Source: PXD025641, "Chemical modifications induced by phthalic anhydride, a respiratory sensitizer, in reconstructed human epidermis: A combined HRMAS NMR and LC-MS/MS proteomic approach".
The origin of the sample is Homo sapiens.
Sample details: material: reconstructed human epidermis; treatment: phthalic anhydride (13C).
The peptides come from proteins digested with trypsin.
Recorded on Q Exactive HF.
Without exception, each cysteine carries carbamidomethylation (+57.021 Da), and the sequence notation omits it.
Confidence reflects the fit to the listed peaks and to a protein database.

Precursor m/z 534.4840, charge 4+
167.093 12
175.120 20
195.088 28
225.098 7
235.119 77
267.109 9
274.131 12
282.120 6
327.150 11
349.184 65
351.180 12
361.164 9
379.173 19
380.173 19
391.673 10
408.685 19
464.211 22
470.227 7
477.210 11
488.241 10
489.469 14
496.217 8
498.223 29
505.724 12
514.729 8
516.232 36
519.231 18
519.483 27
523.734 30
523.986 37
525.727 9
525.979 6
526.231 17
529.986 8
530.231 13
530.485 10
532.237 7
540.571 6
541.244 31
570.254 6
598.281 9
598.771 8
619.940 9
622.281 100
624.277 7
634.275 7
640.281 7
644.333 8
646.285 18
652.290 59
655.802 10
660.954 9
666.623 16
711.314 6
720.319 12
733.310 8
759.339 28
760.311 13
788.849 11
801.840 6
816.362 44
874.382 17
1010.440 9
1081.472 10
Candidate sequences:
1. HPGSHHEDR[Deamidated]AGHGHSADSSR | good, 90%
PTMs: citrullination on R9 | Theoretical neutral mass: 2133.9073 Da | Intensity explained: 66% | Bonds covered: 15 of 19 | Protein's organism: Homo sapiens | Precursor neutral mass: 2133.907 Da
Peak assignments: 175.120 = y1; 349.184 = y3; 464.211 = y4; 622.281 = y6; 759.339 = y7; 380.173 = y7++; 816.362 = y8; 408.685 = y8++; 477.210 = y9++; 1010.440 = y10; 505.724 = y10++; 1081.472 = y11; 541.244 = y11++; 361.164 = y11+++; 540.571 = y15+++; 634.275 = y18+++; 666.623 = y19+++; 235.119 = b2; 379.173 = b4; 516.232 = b5; 327.150 = b6++; 391.673 = b7++; 532.237 = y11-H2O++; 733.310 = y14-NH3++; 801.840 = y15-NH3++; 274.131 = b3-H2O; 498.223 = b5-H2O; 351.180 = a4; 488.241 = a5; 529.986 = precursor-H2O++++; 530.231 = precursor-NH3++++; 167.093 = internal-GH-CO; 195.088 = internal-GH; 225.098 = internal-SH; 267.109 = internal-HE; 282.120 = internal-GSH; 530.485 = precursor-NH3++++ iso1